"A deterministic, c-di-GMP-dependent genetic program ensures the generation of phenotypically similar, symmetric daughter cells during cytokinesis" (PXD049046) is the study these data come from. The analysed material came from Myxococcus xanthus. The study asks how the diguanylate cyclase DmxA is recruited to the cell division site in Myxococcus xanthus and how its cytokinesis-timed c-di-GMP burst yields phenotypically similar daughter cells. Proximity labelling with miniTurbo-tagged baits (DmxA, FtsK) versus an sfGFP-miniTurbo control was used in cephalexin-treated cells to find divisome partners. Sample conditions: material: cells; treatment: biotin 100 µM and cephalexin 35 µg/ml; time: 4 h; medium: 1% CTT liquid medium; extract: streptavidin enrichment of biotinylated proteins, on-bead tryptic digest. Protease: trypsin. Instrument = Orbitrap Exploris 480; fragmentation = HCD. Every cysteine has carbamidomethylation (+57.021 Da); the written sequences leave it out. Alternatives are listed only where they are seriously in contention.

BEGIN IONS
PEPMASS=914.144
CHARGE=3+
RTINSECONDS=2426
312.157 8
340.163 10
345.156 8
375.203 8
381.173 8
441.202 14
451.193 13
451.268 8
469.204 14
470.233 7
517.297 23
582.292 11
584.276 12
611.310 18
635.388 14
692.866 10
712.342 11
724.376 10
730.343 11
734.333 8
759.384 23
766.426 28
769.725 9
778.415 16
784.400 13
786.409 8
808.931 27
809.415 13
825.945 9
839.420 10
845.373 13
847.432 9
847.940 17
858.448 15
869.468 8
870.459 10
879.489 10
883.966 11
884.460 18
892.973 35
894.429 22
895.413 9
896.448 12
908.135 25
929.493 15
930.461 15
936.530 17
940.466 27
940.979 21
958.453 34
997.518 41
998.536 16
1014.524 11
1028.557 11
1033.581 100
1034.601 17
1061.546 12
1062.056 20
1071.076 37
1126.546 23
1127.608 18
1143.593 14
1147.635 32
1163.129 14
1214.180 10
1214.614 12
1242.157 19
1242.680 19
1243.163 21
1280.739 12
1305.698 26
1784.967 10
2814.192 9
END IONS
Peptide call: EQGTAILDDVAKDLKDVAVVEQMPR 0.90
Calculated mass: 2739.4113 Da | Matched intensity: 23% | Bonds covered: 10 of 24
Interpreted peaks:
y6: 759.38
y7: 858.45
y8: 929.49
y9: 1028.56
y10: 1143.59
y18^2: 1014.52
y19^2: 1071.08
y20^2: 1127.61
y21^2: 1163.13
y23^2: 1242.16
y10-17: 1126.55
y19-18^2: 1062.06
b5-18: 469.20
b6-18: 582.29
b16-18^2: 847.94
p-18^3: 908.14